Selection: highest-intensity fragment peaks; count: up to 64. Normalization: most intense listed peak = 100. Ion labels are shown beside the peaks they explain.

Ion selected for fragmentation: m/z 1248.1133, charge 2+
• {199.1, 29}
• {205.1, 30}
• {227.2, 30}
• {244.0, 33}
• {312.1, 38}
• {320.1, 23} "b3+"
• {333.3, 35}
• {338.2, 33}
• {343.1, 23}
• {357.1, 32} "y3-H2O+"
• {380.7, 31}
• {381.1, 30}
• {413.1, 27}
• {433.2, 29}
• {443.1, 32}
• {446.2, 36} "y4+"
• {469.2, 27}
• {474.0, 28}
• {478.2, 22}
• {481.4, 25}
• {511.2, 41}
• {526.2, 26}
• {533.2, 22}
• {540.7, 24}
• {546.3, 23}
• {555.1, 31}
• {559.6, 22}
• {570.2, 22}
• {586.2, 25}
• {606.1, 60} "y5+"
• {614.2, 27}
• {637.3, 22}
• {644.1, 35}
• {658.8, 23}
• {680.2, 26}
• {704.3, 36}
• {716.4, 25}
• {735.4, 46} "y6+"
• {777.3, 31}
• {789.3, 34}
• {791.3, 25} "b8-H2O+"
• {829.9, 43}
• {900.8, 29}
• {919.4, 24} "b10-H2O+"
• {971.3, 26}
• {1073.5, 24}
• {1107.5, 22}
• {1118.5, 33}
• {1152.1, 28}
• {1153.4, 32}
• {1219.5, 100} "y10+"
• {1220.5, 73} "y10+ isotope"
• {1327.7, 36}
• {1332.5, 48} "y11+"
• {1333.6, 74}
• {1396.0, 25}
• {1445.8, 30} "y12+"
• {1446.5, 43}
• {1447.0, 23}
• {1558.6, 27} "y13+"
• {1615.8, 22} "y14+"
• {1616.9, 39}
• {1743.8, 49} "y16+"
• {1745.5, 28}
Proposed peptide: DGFVM[Oxidation]GEGAGILILEELEC[Carbamidomethyl]ALSR
Posterior probability: 90%
Not ruled out: n/a
Bonds covered: 10 of 22
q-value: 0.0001
From protein: 3-oxoacyl-[acyl-carrier-protein] synthase 2 (Tery_0451, Q119B4)
Location: 231-253

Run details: The sample originates from Trichodesmium erythraeum IMS101. Proteins were subjected to digestion with trypsin. Analysis was carried out on Orbitrap Fusion. The fragment scans are low resolution (about ±0.5 m/z).